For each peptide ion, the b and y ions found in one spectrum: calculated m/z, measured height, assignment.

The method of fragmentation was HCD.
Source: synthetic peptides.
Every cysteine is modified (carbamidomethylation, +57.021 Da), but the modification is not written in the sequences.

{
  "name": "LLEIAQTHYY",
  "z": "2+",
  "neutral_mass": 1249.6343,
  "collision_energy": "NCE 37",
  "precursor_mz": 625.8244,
  "mzs": [182.081, 227.175, 345.145, 356.218, 482.203, 583.251, 711.310, 782.347, 895.431, 1024.473, 1137.557],
  "intensities": [13, 100, 18, 34, 71, 36, 15, 47, 23, 23, 7],
  "label": ["y1", "b2", "y2", "b3", "y3", "y4", "y5", "y6", "y7", "y8", "y9"]
}

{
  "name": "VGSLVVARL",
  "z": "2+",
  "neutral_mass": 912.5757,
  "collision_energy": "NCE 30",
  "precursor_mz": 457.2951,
  "mzs": [132.102, 157.097, 244.129, 279.192, 288.203, 357.213, 359.240, 456.282, 458.309, 557.377, 626.387, 670.461, 757.493, 814.515],
  "intensities": [2, 17, 20, 2, 2, 13, 19, 6, 76, 100, 2, 21, 30, 58],
  "label": ["y1", "b2", "b3", "y5(2+)", "y2", "b4", "y3", "b5", "y4", "y5", "b7", "y6", "y7", "y8"]
}

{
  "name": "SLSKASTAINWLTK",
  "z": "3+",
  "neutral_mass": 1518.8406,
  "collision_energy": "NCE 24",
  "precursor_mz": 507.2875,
  "mzs": [147.113, 201.123, 248.160, 331.187, 338.187, 361.245, 373.706, 387.729, 416.250, 423.248, 487.287, 547.324, 574.320, 580.309, 616.854, 660.370, 661.367, 675.367, 687.375, 716.912, 746.404, 774.451, 845.488, 859.488, 946.536, 973.531, 1033.568, 1104.605],
  "intensities": [6, 22, 14, 3, 2, 10, 5, 12, 2, 2, 4, 20, 4, 3, 3, 100, 94, 14, 2, 6, 55, 40, 14, 5, 3, 5, 3, 7],
  "label": ["y1", "b2", "y2", "y5(2+)", "b7(2+)", "y3", "b8(2+)", "y6(2+)", "b4", "y7(2+)", "b5", "y4", "b6", "b11(2+)", "y11(2+)", "y12(2+)", "y5", "b7", "b13(2+)", "y13(2+)", "b8", "y6", "y7", "b9", "y8", "b10", "y9", "y10"]
}

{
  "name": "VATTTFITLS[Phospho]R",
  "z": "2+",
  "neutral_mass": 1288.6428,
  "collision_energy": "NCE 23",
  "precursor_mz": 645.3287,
  "mzs": [171.113, 175.119, 272.160, 342.117, 373.208, 455.201, 474.256, 556.249, 560.276, 621.324, 669.333, 734.408, 816.402, 917.449, 1018.497, 1119.545, 1190.582],
  "intensities": [68, 10, 40, 17, 12, 11, 21, 69, 62, 21, 79, 12, 100, 87, 55, 73, 12],
  "label": ["b2", "y1", "b3", "y2", "b4", "y3", "b5", "y4", "y9(2+)", "b6", "y5", "b7", "y6", "y7", "y8", "y9", "y10"]
}

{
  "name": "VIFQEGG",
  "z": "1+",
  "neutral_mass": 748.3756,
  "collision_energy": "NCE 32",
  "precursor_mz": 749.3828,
  "mzs": [133.061, 213.160, 262.103, 360.228, 390.162, 488.287, 537.230, 617.329],
  "intensities": [36, 100, 8, 26, 19, 14, 14, 9],
  "label": ["y2", "b2", "y3", "b3", "y4", "b4", "y5", "b5"]
}

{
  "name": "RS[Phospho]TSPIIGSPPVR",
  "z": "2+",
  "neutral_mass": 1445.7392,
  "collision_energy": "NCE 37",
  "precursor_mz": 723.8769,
  "mzs": [175.119, 324.107, 371.240, 468.293, 512.186, 555.325, 612.346, 722.323, 725.430, 835.407, 838.515, 892.429, 935.567, 979.461, 1022.599, 1123.647, 1272.635],
  "intensities": [89, 29, 6, 71, 6, 13, 49, 13, 34, 5, 8, 3, 100, 3, 35, 57, 4],
  "label": ["y1", "b2", "y3", "y4", "b4", "y5", "y6", "b6", "y7", "b7", "y8", "b8", "y9", "b9", "y10", "y11", "b12"]
}

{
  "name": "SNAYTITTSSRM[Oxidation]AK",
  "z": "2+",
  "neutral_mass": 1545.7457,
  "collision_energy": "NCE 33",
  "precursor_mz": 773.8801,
  "mzs": [147.113, 202.082, 273.119, 365.185, 436.183, 449.227, 505.769, 537.230, 556.292, 608.318, 637.824, 650.314, 673.343, 695.350, 751.362, 796.398, 897.446, 1010.530, 1111.578, 1274.641, 1345.678],
  "intensities": [8, 69, 100, 4, 8, 4, 5, 13, 13, 5, 19, 4, 12, 13, 5, 29, 79, 39, 51, 16, 6],
  "label": ["y1", "b2", "b3", "y3", "b4", "y8(2+)", "y9(2+)", "b5", "y10(2+)", "y5", "y11(2+)", "b6", "y12(2+)", "y6", "b7", "y7", "y8", "y9", "y10", "y11", "y12"]
}